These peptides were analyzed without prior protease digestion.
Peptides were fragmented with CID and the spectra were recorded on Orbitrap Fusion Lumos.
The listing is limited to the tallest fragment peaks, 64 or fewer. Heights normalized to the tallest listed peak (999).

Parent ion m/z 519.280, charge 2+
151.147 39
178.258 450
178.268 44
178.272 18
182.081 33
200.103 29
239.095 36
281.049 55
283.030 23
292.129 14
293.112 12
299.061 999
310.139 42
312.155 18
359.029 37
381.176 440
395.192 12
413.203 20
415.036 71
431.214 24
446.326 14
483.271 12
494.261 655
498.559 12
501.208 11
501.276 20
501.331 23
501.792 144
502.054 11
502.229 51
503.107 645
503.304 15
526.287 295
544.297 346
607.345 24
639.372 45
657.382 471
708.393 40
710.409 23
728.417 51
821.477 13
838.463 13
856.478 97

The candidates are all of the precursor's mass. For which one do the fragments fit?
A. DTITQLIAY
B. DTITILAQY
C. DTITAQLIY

Answer: B
Matched b and y ions: 6 for A, 12 for B and 6 for C.

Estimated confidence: 99%
Annotated peaks:
y1 182.081
int(AQ) 200.103
y2-H2O 292.129
y2-NH3 293.112
y2 310.139
b3-H2O 312.155
y3 381.176
b4-H2O 413.203
b4 431.214
y4 494.261
b5-H2O 526.287
b5 544.297
y5 607.345
b6-H2O 639.372
b6 657.382
y6 708.393
b7-H2O 710.409
b7 728.417
y7 821.477
b8-H2O 838.463
b8 856.478